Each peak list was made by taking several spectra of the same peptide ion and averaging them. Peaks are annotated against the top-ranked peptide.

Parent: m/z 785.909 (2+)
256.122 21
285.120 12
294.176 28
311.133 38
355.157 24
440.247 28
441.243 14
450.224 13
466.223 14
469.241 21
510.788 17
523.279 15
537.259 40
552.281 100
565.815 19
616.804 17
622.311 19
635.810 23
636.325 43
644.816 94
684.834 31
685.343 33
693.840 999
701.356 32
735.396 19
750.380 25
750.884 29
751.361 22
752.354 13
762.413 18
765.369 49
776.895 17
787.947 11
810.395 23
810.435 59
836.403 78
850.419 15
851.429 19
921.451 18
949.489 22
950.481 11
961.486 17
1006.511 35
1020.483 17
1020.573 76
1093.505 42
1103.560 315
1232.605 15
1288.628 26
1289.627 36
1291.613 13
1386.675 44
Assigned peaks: 294.18 (y2+), 466.22 (y4+), 537.26 (y5+), 636.33 (y6+), 765.37 (y7+), 836.40 (y8+), 949.49 (y9+), 1006.51 (y10+), 1103.56 (y11+), 552.28 (y11++), 1232.61 (y12+), 616.80 (y12++), 1289.63 (y13+), 1386.68 (y14+), 693.84 (y14++), 750.38 (y15++), 622.31 (b7+), 735.40 (b8+), 684.83 (y14-H2O++), 450.22 (b5-H2O+), 776.90 (p-H2O++), 685.34 (y14-H2O++ isotope), 750.88 (y15++ isotope), 950.48 (y9+ isotope)
Rank 1: ALPGEPGLAEVAGDFK [0.99]
Formula: C71H111N17O23
Bonds covered: 13 of 15

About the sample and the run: Organism: Zea mays. Fragmentation by CID.